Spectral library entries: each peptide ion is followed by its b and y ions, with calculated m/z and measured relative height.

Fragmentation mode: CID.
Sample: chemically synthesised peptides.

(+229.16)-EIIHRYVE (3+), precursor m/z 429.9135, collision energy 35
148.06; 0.090 "y(1)" | 247.13; 0.030 "y(2)" | 352.18; 0.500 "y(5)(2+)" | 359.21; 0.080 "b(1)" | 361.72; 0.090 "b(4)(2+)" | 408.72; 0.080 "y(6)(2+)" | 410.19; 0.080 "y(3)" | 439.77; 0.080 "b(5)(2+)" |
465.26; 0.060 "y(7)(2+)" | 472.30; 0.360 "b(2)" | 521.31; 0.330 "b(6)(2+)" | 566.29; 0.170 "y(4)" | 570.84; 1.000 "b(7)(2+)" | 585.38; 0.310 "b(3)" | 703.35; 0.250 "y(5)"

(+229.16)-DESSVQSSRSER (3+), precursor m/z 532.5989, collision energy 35
175.12; 0.150 "y(1)" | 274.15; 0.010 "y(4)(2+)" | 304.16; 0.020 "y(2)" | 317.67; 0.010 "y(5)(2+)" | 345.20; 0.100 "b(1)" | 361.18; 0.040 "y(6)(2+)" | 391.19; 0.090 "y(3)" | 425.21; 0.020 "y(7)(2+)" |
474.24; 0.150 "b(2)" | 518.26; 0.140 "y(9)(2+)" | 561.78; 0.270 "y(10)(2+)" | 603.30; 0.100 "b(9)(2+)" | 626.30; 0.350 "y(11)(2+)" | 634.33; 0.020 "y(5)" | 646.82; 0.060 "b(10)(2+)" | 648.30; 0.360 "b(4)" |
711.34; 1.000 "b(11)(2+)" | 721.36; 0.280 "y(6)" | 747.37; 0.180 "b(5)" | 849.42; 0.010 "y(7)" | 875.43; 0.040 "b(6)" | 962.46; 0.010 "b(7)"

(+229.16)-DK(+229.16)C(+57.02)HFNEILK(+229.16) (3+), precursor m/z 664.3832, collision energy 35
345.20; 0.208 "b(1)" | 351.73; 0.021 "b(2)(2+)" | 376.28; 0.344 "y(1)" | 423.27; 0.031 "y(5)(2+)" | 431.75; 0.115 "b(3)(2+)" | 489.36; 0.656 "y(2)" | 500.28; 0.583 "b(4)(2+)" | 565.33; 0.042 "y(7)(2+)" |
573.81; 0.729 "b(5)(2+)" | 602.44; 0.406 "y(3)" | 630.83; 0.625 "b(6)(2+)" | 645.35; 0.083 "y(8)(2+)" | 695.35; 1.000 "b(7)(2+)" | 702.46; 0.021 "b(2)" | 731.49; 0.229 "y(4)" | 751.89; 0.656 "b(8)(2+)" |
808.44; 0.198 "b(9)(2+)" | 823.98; 0.510 "y(9)(2+)" | 845.53; 0.438 "y(5)" | 862.49; 0.021 "b(3)" | 992.60; 0.208 "y(6)" | 999.54; 0.042 "b(4)" | 1129.66; 0.021 "y(7)"

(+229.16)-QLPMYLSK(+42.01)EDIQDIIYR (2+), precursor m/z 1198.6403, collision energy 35
358.23; 0.210 "b(1)" | 451.27; 0.060 "y(3)" | 471.31; 0.440 "b(2)" | 518.28; 0.010 "y(8)(2+)" | 564.35; 0.500 "y(4)" | 568.37; 0.030 "b(3)" | 582.80; 0.010 "y(9)(2+)" | 616.85; 0.030 "b(8)(2+)" |
679.38; 0.090 "y(5)" | 681.37; 0.020 "b(9)(2+)" | 699.41; 0.230 "b(4)" | 711.37; 0.030 "y(11)(2+)" | 738.88; 0.010 "b(10)(2+)" | 767.91; 0.010 "y(12)(2+)" | 795.43; 0.030 "b(11)(2+)" | 807.44; 0.140 "y(6)" |
859.46; 0.040 "b(12)(2+)" | 862.47; 0.320 "b(5)" | 914.96; 0.050 "y(14)(2+)" | 916.97; 0.050 "b(13)(2+)" | 920.52; 0.800 "y(7)" | 963.49; 0.040 "y(15)(2+)" | 973.51; 0.110 "b(14)(2+)" | 975.55; 0.400 "b(6)" |
1020.03; 0.100 "y(16)(2+)" | 1030.05; 0.100 "b(15)(2+)" | 1035.55; 0.350 "y(8)" | 1062.59; 0.280 "b(7)" | 1111.58; 0.080 "b(16)(2+)" | 1164.59; 0.310 "y(9)" | 1232.69; 0.070 "b(8)" | 1334.70; 0.130 "y(10)" |
1361.73; 0.230 "b(9)" | 1421.73; 0.560 "y(11)" | 1476.76; 0.510 "b(10)" | 1534.81; 0.310 "y(12)" | 1589.84; 0.080 "b(11)" | 1697.87; 0.130 "y(13)" | 1717.90; 0.020 "b(12)" | 1828.91; 0.060 "y(14)" |
1832.93; 0.280 "b(13)" | 1925.97; 1.000 "y(15)" | 1946.01; 0.050 "b(14)"

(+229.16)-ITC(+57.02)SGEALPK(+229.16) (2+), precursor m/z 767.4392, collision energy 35
343.25; 0.180 "b(1)" | 376.28; 0.260 "y(1)" | 444.30; 0.080 "b(2)" | 465.78; 0.040 "y(7)(2+)" | 473.33; 1.000 "y(2)" | 586.41; 0.100 "y(3)" | 596.32; 0.080 "y(9)(2+)" | 604.33; 0.100 "b(3)" |
657.45; 0.210 "y(4)" | 691.36; 0.090 "b(4)" | 748.39; 0.050 "b(5)" | 786.49; 0.030 "y(5)" | 843.51; 0.090 "y(6)" | 877.43; 0.260 "b(6)" | 930.55; 0.120 "y(7)" | 948.47; 0.280 "b(7)" |
1061.55; 0.670 "b(8)" | 1090.58; 0.100 "y(8)" | 1158.60; 0.060 "b(9)" | 1191.62; 0.310 "y(9)"

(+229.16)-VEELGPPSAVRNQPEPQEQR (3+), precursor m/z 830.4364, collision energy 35
303.18; 0.182 "y(2)" | 329.24; 0.091 "b(1)" | 458.28; 0.182 "b(2)" | 560.28; 0.091 "y(4)" | 563.27; 0.030 "y(9)(2+)" | 587.32; 0.364 "b(3)" | 641.32; 0.091 "y(10)(2+)" | 657.33; 0.697 "y(5)" |
682.89; 0.212 "b(11)(2+)" | 690.85; 0.061 "y(11)(2+)" | 700.41; 0.212 "b(4)" | 726.37; 0.091 "y(12)(2+)" | 739.91; 0.182 "b(12)(2+)" | 757.43; 0.515 "b(5)" | 769.89; 0.091 "y(13)(2+)" | 786.37; 0.212 "y(6)" |
803.94; 0.364 "b(13)(2+)" | 818.41; 0.212 "y(14)(2+)" | 852.47; 0.091 "b(14)(2+)" | 854.48; 0.030 "b(6)" | 866.94; 0.242 "y(15)(2+)" | 883.43; 0.242 "y(7)" | 895.45; 0.394 "y(16)(2+)" | 916.99; 1.000 "b(15)(2+)" |
951.99; 0.545 "y(17)(2+)" | 965.52; 0.091 "b(16)(2+)" | 1011.49; 0.030 "y(8)" | 1016.51; 0.303 "y(18)(2+)" | 1029.54; 0.212 "b(17)(2+)" | 1038.57; 0.030 "b(8)" | 1081.04; 0.273 "y(19)(2+)" | 1094.07; 0.697 "b(18)(2+)" |
1109.60; 0.091 "b(9)" | 1125.53; 0.061 "y(9)" | 1158.10; 0.303 "b(19)(2+)" | 1208.67; 0.061 "b(10)"

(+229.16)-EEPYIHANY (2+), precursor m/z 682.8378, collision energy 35
359.21; 0.020 "b(1)" | 367.16; 0.020 "y(3)" | 488.26; 0.100 "b(2)" | 499.76; 0.550 "b(6)(2+)" | 504.22; 0.170 "y(4)" | 535.28; 0.480 "b(7)(2+)" | 592.30; 1.000 "b(8)(2+)" | 617.30; 0.030 "y(5)" |
748.37; 0.120 "b(4)" | 861.46; 0.610 "b(5)" | 877.42; 0.050 "y(7)" | 998.51; 0.110 "b(6)" | 1069.55; 0.020 "b(7)"

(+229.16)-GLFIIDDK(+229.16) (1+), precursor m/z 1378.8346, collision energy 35
400.28; 0.105 "b(2)" | 491.30; 0.605 "y(2)" | 547.34; 0.579 "b(3)" | 606.33; 0.290 "y(3)" | 660.43; 0.553 "b(4)" | 719.41; 0.316 "y(4)" | 773.51; 0.421 "b(5)" | 832.50; 0.105 "y(5)" |
888.54; 0.869 "b(6)" | 979.57; 0.132 "y(6)" | 1003.57; 1.000 "b(7)" | 1092.65; 0.079 "y(7)"

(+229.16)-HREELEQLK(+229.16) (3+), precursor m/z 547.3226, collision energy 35
188.64; 0.037 "y(1)(2+)" | 262.17; 0.093 "b(2)(2+)" | 367.23; 0.111 "b(1)" | 373.73; 0.056 "y(4)(2+)" | 376.28; 1.000 "y(1)" | 391.21; 0.037 "b(4)(2+)" | 430.28; 0.037 "y(5)(2+)" | 447.75; 0.315 "b(5)(2+)" |
489.36; 0.852 "y(2)" | 494.80; 0.074 "y(6)(2+)" | 512.27; 0.963 "b(6)(2+)" | 523.33; 0.111 "b(2)" | 576.30; 0.556 "b(7)(2+)" | 617.42; 0.722 "y(3)" | 632.85; 0.278 "b(8)(2+)" | 637.37; 0.093 "y(8)(2+)" |
652.37; 0.037 "b(3)" | 746.46; 0.222 "y(4)" | 781.42; 0.056 "b(4)" | 859.55; 0.204 "y(5)" | 894.50; 0.056 "b(5)" | 988.59; 0.056 "y(6)" | 1023.54; 0.074 "b(6)" | 1117.63; 0.037 "y(7)" |
1151.60; 0.037 "b(7)" | 1264.68; 0.037 "b(8)"